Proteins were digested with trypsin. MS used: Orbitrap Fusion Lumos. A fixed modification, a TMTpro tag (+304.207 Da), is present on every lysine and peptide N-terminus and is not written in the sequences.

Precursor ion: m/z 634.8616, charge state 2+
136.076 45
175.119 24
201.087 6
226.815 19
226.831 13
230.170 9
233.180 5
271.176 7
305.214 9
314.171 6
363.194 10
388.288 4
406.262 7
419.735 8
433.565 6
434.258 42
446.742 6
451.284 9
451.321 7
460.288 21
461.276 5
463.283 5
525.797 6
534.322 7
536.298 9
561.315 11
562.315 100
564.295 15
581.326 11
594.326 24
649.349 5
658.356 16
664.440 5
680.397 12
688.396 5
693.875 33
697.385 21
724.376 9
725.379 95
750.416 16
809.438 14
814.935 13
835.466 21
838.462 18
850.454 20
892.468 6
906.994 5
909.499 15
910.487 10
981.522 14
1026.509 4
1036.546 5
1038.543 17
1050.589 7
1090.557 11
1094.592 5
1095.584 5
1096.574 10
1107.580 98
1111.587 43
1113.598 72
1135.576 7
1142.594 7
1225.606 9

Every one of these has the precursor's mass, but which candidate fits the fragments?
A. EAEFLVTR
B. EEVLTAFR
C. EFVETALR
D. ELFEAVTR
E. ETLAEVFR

Final answer: C, EFVETALR. For the b and y ions, the match counts are 4 for A, 4 for B, 10 for C, 4 for D and 4 for E.

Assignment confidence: almost certain, 99%
Peaks accounted for: 175.12 -> y1 +R, 460.29 -> y4 +TAL, 688.40 -> y6 +VE, 835.47 -> y7 +F, 434.26 -> b1 +E, 581.33 -> b2 +F, 680.40 -> b3 +V, 809.44 -> b4 +E, 910.49 -> b5 +T, 981.52 -> b6 +A, 271.18 -> y2-NH3, 892.47 -> b5-H2O, 406.26 -> a1, 305.21 -> cleaved tag
Apparently also in the isolation window: EQYLAELAQHEQEGKR (4+, m/z 635.10): 562.32 -> b2, 664.44 -> y3, 725.38 -> b3, 838.46 -> b4, 909.50 -> b5, 1038.54 -> b6, 1050.59 -> y6